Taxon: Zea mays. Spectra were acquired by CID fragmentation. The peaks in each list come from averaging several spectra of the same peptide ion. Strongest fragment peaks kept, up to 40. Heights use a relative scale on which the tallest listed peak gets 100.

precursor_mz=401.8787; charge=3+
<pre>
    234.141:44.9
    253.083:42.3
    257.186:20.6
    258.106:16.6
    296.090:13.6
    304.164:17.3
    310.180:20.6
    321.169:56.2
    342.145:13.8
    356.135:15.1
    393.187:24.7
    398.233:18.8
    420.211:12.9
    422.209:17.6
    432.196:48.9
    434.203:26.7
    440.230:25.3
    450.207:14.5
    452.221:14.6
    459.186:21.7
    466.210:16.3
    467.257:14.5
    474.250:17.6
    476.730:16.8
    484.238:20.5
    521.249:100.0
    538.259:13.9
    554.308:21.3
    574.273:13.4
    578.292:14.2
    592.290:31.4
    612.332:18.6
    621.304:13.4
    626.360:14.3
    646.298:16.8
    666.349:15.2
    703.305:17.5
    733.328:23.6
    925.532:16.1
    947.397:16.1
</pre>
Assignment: KKPEEAAESSK
ID confidence: 0.99
Alternatives: none in contention
Backbone bonds with an ion: 7 of 10
Marked peaks: 234.141 [y2], 321.169 [y3], 450.207 [y4], 521.249 [y5], 592.290 [y6], 947.397 [y9], 538.259 [y10++], 257.186 [b2], 612.332 [b5], 432.196 [y4-H2O], 574.273 [y6-H2O], 703.305 [y7-H2O], 666.349 [b6-NH3], 476.730 [b9-H2O++], 356.135 [internal-PEE], 484.238 [internal-KPEE]